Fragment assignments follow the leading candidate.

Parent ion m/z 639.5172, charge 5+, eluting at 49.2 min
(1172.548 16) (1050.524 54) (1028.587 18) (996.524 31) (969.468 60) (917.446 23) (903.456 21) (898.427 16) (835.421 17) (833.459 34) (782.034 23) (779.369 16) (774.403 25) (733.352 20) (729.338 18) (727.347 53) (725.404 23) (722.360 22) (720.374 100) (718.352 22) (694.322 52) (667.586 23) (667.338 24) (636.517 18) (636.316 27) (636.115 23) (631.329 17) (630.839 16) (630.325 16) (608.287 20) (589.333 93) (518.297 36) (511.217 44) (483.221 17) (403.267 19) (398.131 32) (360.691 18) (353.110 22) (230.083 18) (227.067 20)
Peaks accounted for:
227.07  b2-18
360.69  y6(2+)
398.13  b4-18
403.27  y3
511.22  b5-18
518.30  y4
589.33  y5
636.12  p-17(5+)
636.32  p-17(5+)+i
636.52  p-17(5+)+2i
720.37  y6
733.35  b19(3+)
833.46  y7
996.52  y8
1172.55  b20-17(2+)
Possible peptides: {"EDGNILGHKLEYNYNSHNVYIMADKQK": "weak"}
Observed mass: 3192.550 Da

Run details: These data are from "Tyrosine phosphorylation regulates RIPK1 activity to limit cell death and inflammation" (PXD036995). The biological source of the sample is Homo sapiens. Conditions of this sample: strain: HEK293T; material: cells; genotype: overexpression of Flag-tagged human RIPK1; treatment: anti-Flag pull-down of Flag-RIPK1; extract: anti-Flag immunoprecipitate, in-gel tryptic digest. The protease here was trypsin. Data were collected with HCD fragmentation on Orbitrap Fusion.